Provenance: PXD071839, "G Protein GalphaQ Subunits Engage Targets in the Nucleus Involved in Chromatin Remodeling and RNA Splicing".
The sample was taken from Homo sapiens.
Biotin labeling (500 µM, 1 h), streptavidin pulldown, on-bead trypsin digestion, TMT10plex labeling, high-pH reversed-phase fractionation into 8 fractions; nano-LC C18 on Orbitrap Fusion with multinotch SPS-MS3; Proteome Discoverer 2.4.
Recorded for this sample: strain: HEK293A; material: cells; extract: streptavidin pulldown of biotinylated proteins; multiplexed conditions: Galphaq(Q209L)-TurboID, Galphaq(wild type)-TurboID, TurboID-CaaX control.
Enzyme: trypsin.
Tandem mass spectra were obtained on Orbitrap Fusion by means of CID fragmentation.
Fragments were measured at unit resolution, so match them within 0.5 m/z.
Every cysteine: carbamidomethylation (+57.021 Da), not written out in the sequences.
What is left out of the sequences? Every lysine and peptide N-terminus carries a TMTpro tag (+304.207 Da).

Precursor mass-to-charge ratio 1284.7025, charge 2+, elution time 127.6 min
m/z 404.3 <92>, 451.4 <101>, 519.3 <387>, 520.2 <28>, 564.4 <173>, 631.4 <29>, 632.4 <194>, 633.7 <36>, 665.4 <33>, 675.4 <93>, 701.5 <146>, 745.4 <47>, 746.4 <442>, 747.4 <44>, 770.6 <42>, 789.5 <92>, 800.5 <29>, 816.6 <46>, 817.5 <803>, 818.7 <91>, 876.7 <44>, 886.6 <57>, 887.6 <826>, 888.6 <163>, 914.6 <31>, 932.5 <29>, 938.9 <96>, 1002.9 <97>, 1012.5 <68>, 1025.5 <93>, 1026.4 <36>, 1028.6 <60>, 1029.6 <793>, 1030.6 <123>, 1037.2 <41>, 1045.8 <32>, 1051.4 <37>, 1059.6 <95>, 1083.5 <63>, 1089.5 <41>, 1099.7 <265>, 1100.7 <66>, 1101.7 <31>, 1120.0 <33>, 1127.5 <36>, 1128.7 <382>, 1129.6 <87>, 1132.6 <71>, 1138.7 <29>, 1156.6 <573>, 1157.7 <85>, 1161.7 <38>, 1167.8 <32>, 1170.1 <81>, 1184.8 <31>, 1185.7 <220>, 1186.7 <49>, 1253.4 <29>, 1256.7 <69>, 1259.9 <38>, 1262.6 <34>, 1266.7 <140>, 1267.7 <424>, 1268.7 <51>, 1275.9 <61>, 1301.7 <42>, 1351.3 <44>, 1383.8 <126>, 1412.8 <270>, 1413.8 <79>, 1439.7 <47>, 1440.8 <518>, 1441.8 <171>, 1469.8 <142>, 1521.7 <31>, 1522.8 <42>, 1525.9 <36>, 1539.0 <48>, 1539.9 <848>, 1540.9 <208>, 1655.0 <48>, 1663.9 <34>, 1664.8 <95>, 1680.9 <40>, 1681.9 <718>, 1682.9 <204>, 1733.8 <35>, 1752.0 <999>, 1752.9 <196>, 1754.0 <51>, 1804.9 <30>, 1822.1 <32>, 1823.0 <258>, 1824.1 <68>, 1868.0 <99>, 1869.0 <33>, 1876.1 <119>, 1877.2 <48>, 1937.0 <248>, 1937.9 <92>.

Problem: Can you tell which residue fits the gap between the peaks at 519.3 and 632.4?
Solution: Between the peaks lies a gap of 113.1, matching leucine or isoleucine (L/I), for which the residue mass is 113.1.

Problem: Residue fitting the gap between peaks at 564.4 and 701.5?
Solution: gap=137.1; residue=histidine (H); residue mass=137.1

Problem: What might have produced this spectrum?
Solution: VDINAPDVGVQGPDWHLK
Conf.: firm

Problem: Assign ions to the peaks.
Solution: [(451.4, "y1"), (564.4, "y2"), (701.5, "y3"), (887.6, "y4"), (1099.7, "y6"), (1156.6, "y7"), (1383.8, "y9"), (1440.8, "y10"), (1539.9, "y11"), (770.6, "y11++"), (1655.0, "y12"), (1752.0, "y13"), (1823.0, "y14"), (1937.0, "y15"), (1025.5, "y16++"), (404.3, "b1"), (519.3, "b2"), (632.4, "b3"), (746.4, "b4"), (817.5, "b5"), (914.6, "b6"), (1029.6, "b7"), (1128.7, "b8"), (1185.7, "b9"), (1412.8, "b11"), (1469.8, "b12"), (1681.9, "b14"), (1868.0, "b15"), (1059.6, "b17++"), (1138.7, "y7-H2O"), (1522.8, "y11-NH3"), (1804.9, "y14-H2O"), (800.5, "b5-NH3"), (1012.5, "b7-NH3"), (1663.9, "b14-H2O"), (1664.8, "b14-NH3"), (789.5, "a5"), (886.6, "a6"), (1539.0, "a13"), (1266.7, "b10-H2O or y8-H2O"), (1267.7, "b10-NH3 or y8-NH3"), (1275.9, "prec-H2O++"), (520.2, "b2 13C"), (747.4, "b4 13C"), (818.7, "b5 13C"), (888.6, "y4 13C"), (1030.6, "b7 13C"), (1129.6, "b8 13C"), (1157.7, "y7 13C"), (1186.7, "b9 13C"), (1413.8, "b11 13C"), (1441.8, "y10 13C"), (1540.9, "y11 13C"), (1682.9, "b14 13C"), (1752.9, "y13 13C"), (1824.1, "y14 13C"), (1869.0, "b15 13C"), (1937.9, "y15 13C")]

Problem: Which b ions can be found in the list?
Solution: b1, b2, b3, b4, b5, b6, b7, b8, b9, b11, b12, b14, b15 and b17.

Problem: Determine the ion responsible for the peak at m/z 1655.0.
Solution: m/z 1655.0 is assigned as y12, that is, the last 12 residues (DVGVQGPDWHLK), charge 1+.

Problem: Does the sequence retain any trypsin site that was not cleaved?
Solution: None were missed.